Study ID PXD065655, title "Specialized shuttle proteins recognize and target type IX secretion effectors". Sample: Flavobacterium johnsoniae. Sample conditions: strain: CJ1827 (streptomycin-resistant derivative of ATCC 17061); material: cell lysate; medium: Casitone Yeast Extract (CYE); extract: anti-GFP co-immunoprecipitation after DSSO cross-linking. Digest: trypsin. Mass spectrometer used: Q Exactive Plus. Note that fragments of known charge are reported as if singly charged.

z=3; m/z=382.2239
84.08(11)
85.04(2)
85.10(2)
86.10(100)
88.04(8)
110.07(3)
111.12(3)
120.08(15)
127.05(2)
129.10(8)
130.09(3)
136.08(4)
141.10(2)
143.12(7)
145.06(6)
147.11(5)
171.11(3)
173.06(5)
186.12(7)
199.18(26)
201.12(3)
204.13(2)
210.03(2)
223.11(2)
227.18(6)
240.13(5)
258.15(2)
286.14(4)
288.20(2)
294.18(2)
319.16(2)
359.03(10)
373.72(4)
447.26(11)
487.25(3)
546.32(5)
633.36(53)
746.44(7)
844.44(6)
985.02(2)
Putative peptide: DGLLISVKD(cam)K, medium, 70%; else other, very low, 30%
Observed mass: 1143.650 Da
Peak assignments:
* 86.10 = imm. L/I
* 633.36 = y(5)
* 199.18 = LL-CO internal
* 84.08 = imm. K-NH3
* 447.26 = y(3)
* 88.04 = a(1)
* 129.10 = y(1)-H2O
* 746.44 = y(6)
* 143.12 = GL-CO internal
* 227.18 = LL internal
* 145.06 = a(2)
* 147.11 = y(1)
* 173.06 = b(2)
* 546.32 = y(4)
* 286.14 = b(3)
* 373.72 = y(6)++
* 130.09 = y(1)-NH3
* 201.12 = IS internal
* 487.25 = SVKD(cam) internal
* 171.11 = GL internal
* 258.15 = a(3)
* 319.16 = y(2)